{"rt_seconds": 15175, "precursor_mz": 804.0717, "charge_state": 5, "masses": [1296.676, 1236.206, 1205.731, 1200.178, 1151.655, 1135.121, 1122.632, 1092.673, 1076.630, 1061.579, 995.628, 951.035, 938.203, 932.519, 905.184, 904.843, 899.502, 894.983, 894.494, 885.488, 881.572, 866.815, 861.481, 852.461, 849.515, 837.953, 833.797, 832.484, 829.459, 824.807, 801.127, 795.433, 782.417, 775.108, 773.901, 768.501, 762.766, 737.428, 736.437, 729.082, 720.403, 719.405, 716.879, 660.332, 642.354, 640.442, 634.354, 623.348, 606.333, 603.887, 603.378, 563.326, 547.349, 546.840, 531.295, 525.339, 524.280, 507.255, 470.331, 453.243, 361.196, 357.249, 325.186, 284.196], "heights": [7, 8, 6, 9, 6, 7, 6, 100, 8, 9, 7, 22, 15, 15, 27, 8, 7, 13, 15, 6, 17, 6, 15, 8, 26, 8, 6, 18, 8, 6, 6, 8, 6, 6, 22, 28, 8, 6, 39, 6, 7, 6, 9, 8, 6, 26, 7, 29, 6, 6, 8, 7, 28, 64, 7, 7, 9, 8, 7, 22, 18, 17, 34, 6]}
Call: HLQLAIRNDEELNKLLGKVTIAQGGVLPNIQAVLLPK
Certainty: high, 99%
Modified residues: none
Bond coverage: 21 of 36
What each peak is: 357.249 y3, 470.331 y4, 640.442 y6, 768.501 y7, 881.572 y8, 995.628 y9, 1092.673 y10, 546.840 y10++, 603.378 y11++, 563.326 b5, 1061.579 b9, 531.295 b9++, 660.332 b11++, 716.879 b12++, 773.901 b13++, 837.953 b14++, 894.494 b15++, 951.035 b16++, 634.354 b16+++, 729.082 b19+++, 762.766 b20+++, 1200.178 b21++, 866.815 b23+++, 904.843 b25+++, 361.196 b3-H2O, 885.488 b15-H2O++, 1135.121 b20-NH3++, 284.196 int. LLG, 325.186 int. LPN, 453.243 int. PNIQ, 524.280 int. PNIQA, 623.348 int. PNIQAV

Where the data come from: The sample was obtained from Homo sapiens. Conditions of this sample: material: colon mucosa biopsy; clinical group: rheumatoid arthritis, gastrointestinal healthy; method: label-free LC-MS/MS, Q Exactive Plus, positive DDA. Enzymatic digestion was performed using trypsin. Which fragmentation method? HCD.